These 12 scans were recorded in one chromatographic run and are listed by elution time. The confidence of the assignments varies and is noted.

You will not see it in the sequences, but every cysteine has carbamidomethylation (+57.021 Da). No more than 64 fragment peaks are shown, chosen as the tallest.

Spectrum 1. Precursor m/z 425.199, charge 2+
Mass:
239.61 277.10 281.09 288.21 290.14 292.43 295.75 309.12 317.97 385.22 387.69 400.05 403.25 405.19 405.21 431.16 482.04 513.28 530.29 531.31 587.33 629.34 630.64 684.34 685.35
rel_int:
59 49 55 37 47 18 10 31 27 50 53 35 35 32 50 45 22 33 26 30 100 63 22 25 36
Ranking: no peptide assigned

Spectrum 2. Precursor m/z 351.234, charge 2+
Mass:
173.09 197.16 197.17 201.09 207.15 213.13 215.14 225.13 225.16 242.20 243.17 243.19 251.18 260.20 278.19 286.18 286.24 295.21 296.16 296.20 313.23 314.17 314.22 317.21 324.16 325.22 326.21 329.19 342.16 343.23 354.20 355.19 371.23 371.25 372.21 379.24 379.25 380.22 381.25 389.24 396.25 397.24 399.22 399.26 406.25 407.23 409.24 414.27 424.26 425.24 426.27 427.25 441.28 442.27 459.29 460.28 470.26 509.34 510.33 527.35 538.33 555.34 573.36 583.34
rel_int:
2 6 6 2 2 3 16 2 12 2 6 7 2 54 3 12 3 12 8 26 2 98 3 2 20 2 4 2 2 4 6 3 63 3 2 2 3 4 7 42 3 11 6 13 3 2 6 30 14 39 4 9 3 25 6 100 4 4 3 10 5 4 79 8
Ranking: unassigned

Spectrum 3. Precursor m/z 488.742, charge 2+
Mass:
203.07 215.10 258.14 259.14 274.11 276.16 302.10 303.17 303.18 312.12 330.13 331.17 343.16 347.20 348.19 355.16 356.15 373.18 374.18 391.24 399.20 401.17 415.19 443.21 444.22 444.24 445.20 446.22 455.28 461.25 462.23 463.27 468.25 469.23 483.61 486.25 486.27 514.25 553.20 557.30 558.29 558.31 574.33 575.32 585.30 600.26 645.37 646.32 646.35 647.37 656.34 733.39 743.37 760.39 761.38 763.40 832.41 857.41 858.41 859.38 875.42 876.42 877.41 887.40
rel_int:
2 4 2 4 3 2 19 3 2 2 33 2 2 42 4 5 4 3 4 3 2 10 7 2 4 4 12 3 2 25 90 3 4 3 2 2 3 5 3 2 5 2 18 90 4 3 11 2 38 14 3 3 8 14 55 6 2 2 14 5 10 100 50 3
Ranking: unassigned
Some peaks fit a peptide that may have been co-isolated: VDDALNATR [z=2] - b(2) 215.10, b(3) 330.13, y(3) 347.20, b(4) 401.17, y(4) 461.25, b(5) 514.25, y(5) 574.33, y(6) 645.37, y(7) 760.39, y(8) 875.42

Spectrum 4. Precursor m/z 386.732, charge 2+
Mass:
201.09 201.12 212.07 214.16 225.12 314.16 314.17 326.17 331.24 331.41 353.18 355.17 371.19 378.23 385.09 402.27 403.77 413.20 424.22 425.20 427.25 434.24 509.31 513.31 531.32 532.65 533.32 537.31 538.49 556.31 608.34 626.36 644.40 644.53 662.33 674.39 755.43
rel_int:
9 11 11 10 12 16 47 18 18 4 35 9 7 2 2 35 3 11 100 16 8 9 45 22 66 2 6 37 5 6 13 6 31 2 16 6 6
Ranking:
- QLEALAK	95%
Explained peaks:
- 201.12: y(2)-NH3
- 214.16: a(2)
- 225.12: b(2)-NH3
- 331.24: y(3)
- 353.18: b(3)-H2O
- 371.19: b(3)
- 402.27: y(4)
- 424.22: b(4)-H2O
- 425.20: b(4)-NH3
- 427.25: int. LEAL
- 513.31: y(5)-H2O
- 531.32: y(5)
- 537.31: b(5)-H2O
- 608.34: b(6)-H2O
- 626.36: b(6)
- 644.40: y(6)

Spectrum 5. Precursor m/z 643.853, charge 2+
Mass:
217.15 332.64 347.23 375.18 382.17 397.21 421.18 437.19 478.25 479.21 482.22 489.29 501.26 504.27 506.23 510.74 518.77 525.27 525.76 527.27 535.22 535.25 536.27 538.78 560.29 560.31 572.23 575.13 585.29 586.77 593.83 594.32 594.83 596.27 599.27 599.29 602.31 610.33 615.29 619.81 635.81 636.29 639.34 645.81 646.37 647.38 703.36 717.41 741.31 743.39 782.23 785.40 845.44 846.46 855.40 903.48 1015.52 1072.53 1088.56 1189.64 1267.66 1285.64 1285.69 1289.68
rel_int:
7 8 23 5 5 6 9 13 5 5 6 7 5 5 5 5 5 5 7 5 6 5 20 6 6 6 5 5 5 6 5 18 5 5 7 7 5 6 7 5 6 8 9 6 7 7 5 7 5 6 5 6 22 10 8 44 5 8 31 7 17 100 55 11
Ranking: not identified

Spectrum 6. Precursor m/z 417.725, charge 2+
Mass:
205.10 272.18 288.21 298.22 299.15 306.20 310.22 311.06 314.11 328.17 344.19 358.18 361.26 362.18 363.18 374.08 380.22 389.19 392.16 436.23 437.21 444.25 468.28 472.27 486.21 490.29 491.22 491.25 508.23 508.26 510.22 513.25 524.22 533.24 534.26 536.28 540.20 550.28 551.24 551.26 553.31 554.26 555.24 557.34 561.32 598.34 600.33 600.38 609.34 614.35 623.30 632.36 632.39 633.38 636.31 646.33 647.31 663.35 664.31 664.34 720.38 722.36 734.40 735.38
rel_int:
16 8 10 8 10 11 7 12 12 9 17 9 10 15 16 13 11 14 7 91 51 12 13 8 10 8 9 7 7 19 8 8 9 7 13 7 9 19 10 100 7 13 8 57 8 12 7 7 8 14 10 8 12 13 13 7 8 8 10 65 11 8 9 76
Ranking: none found

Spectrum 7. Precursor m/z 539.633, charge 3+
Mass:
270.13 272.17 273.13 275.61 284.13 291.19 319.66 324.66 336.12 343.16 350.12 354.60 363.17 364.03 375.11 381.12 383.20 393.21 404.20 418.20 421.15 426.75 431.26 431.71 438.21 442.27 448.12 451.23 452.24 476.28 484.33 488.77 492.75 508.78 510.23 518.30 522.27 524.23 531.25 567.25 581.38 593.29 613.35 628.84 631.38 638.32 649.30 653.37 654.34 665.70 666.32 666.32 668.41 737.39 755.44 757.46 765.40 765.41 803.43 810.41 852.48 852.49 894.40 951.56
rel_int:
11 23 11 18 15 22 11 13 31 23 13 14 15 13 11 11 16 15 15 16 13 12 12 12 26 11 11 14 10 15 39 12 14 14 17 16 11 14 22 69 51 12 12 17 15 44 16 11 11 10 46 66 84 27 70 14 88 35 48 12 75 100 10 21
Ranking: no reliable match

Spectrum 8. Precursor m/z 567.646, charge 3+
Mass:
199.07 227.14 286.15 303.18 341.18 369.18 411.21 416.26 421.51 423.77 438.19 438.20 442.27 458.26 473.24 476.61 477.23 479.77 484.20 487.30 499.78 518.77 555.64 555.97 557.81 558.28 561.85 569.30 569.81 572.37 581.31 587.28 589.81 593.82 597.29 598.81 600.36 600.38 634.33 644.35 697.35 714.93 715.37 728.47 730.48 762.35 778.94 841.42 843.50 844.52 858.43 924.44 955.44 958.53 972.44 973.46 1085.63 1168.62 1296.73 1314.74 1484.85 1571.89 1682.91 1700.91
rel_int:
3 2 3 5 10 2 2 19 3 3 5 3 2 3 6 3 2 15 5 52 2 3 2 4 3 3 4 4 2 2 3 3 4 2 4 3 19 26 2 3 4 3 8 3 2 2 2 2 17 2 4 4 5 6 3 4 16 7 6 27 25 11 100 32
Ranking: no peptide assigned

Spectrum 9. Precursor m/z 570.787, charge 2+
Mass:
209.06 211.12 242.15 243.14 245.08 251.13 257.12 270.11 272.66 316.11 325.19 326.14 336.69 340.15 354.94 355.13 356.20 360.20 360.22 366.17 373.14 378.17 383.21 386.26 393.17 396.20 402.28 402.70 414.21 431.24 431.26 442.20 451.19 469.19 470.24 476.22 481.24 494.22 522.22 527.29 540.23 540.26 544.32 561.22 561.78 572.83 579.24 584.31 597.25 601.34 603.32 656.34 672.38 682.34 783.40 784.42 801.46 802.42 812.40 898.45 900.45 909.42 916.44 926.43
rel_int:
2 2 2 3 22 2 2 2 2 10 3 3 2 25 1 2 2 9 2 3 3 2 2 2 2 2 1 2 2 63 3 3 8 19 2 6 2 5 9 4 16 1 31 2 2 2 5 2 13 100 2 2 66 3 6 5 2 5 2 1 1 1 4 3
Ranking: not identified

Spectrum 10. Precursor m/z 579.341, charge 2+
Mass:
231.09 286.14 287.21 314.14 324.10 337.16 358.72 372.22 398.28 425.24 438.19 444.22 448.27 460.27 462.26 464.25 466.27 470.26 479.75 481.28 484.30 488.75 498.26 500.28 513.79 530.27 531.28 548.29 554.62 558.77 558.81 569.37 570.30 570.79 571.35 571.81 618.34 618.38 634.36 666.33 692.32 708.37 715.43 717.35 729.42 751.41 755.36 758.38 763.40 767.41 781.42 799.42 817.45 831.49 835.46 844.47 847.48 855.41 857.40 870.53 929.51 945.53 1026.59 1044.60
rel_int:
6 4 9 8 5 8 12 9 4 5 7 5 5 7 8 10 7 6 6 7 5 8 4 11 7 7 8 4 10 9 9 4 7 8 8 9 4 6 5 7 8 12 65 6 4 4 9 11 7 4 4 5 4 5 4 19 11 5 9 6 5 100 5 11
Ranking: no reliable match

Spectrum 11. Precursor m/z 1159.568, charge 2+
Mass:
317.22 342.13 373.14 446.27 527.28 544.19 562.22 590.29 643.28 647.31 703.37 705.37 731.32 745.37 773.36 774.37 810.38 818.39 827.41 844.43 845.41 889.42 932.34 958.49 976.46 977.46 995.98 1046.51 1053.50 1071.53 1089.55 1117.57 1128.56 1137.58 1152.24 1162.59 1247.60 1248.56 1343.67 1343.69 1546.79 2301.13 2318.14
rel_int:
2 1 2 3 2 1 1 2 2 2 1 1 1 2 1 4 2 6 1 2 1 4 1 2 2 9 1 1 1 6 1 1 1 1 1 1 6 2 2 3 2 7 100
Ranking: not identified

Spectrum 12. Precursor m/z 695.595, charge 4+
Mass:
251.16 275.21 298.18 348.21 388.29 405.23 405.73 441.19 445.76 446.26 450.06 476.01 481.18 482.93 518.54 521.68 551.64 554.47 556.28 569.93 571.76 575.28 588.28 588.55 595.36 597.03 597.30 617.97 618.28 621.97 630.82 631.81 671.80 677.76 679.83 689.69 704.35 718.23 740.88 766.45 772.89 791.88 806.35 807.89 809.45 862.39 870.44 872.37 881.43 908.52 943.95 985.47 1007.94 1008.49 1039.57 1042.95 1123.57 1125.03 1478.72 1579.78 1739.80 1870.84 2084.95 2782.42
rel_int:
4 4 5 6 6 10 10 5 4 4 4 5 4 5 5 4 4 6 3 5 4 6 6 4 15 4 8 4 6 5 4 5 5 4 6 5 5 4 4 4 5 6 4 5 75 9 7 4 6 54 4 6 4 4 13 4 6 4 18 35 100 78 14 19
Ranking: not identified
Some peaks fit a peptide that may have been co-isolated: LVRPEVDVMCTAFHDNEETFLKK [z=4] - y(2) 275.21, y(3) 388.29, b(5) 595.36, b(7) 809.45, b(8) 908.52, b(9) 1039.57, y(9) 1123.57, y(12) 1478.72, y(13) 1579.78, y(14) 1739.80, y(15) 1870.84, y(17) 2084.95

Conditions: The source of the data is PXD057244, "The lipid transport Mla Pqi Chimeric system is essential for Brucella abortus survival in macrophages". The sample was taken from Brucella abortus. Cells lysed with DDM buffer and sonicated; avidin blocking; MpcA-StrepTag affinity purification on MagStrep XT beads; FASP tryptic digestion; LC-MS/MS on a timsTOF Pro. Sample details: material: cell lysate; extract: Strep-tag affinity pull-down of MpcA (MagStrep XT beads). The proteins underwent trypsin digestion. The mass spectrometer used for acquisition was timsTOF Pro.